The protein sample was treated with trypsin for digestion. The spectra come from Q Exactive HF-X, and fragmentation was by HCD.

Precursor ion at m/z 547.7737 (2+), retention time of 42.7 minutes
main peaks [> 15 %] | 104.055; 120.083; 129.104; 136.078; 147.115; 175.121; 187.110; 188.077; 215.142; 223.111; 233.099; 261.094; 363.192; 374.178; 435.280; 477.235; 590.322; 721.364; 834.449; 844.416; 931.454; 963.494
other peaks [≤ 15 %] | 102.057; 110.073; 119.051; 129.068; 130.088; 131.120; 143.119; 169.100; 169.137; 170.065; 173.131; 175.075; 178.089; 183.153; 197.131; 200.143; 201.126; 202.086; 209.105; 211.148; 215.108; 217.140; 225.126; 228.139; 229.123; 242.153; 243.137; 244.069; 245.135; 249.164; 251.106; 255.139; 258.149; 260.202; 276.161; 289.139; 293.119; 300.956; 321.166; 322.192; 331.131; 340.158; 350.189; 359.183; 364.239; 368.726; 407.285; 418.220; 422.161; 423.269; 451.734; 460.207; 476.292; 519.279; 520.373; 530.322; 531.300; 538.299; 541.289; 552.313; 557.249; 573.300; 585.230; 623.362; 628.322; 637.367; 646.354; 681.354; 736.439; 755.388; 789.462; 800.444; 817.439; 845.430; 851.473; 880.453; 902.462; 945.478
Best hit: MEIMLNSEK 99%
Modifications: none | Elemental formula: C45H79N11O16S2 | Precursor error: +16.5 ppm | Cleavages seen: 8 of 8 | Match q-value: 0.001 | Source protein: Elongation factor 4 (lepA, A0AAW9K4C0) | Protein positions: 493-501 | Species: Carnobacterium maltaromaticum
Ion assignments: 261.09 b2; 233.10 a2; 834.45 y7; 721.36 y6; 104.06 Imm-M; 590.32 y5; 963.49 y8; 147.12 y1; 215.14 internal EI-CO; 477.24 y4; 129.10 y1-H2O; 374.18 b3; 363.19 y3; 130.09 y1-NH3; 225.13 internal EI-H2O; 217.14 internal IM-CO; 245.14 internal IM; 102.06 Imm-E; 945.48 y8-H2O; 243.14 internal EI; 258.15 y2-H2O; 460.21 y4-NH3; 276.16 y2; 228.14 internal LN; 202.09 internal NS; 573.30 y5-NH3; 200.14 internal LN-CO; 331.13 internal NSE